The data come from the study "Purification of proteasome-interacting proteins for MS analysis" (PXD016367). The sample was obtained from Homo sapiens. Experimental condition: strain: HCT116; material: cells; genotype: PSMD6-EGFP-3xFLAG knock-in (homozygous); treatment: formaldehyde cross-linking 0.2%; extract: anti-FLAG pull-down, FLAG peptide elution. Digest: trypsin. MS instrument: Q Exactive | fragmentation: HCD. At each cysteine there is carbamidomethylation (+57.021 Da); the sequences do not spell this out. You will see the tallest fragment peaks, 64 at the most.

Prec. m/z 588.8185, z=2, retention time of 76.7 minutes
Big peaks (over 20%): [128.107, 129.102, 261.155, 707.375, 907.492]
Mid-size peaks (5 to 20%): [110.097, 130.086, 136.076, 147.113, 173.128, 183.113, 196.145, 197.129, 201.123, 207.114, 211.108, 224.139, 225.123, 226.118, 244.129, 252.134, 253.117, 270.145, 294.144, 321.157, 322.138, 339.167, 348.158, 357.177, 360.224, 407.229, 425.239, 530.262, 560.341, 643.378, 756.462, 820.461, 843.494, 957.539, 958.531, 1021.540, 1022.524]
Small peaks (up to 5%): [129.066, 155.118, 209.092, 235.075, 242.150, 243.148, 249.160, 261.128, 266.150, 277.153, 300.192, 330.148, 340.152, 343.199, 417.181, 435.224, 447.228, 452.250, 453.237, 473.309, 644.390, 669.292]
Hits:
#1 [+42.0106]-LNSLM[+15.9949]SLVNK (80%)
Peak annotations:
128.107	a1
129.102	y1-H2O
130.086	y1-NH3
147.113	y1
173.128	int. SL-CO
183.113	int. SL-H2O
201.123	int. SL
235.075	int. M[+15.9949]S
242.150	a2
243.148	y2-H2O
244.129	y2-NH3
252.134	b2-H2O
253.117	b2-NH3
261.128	int. LM[+15.9949]
261.155	y2
270.145	b2
300.192	int. SLV
330.148	int. SLM[+15.9949]-H2O
339.167	b3-H2O
340.152	b3-NH3
343.199	y3-NH3
348.158	int. SLM[+15.9949]
357.177	b3
360.224	y3
447.228	int. M[+15.9949]SLV
452.250	b4-H2O
453.237	b4-NH3
473.309	y4
560.341	y5
643.378	y6-CH4SO
707.375	y6
756.462	y7-CH4SO
820.461	y7
843.494	y8-CH4SO
907.492	y8
957.539	y9-CH4SO
1021.540	y9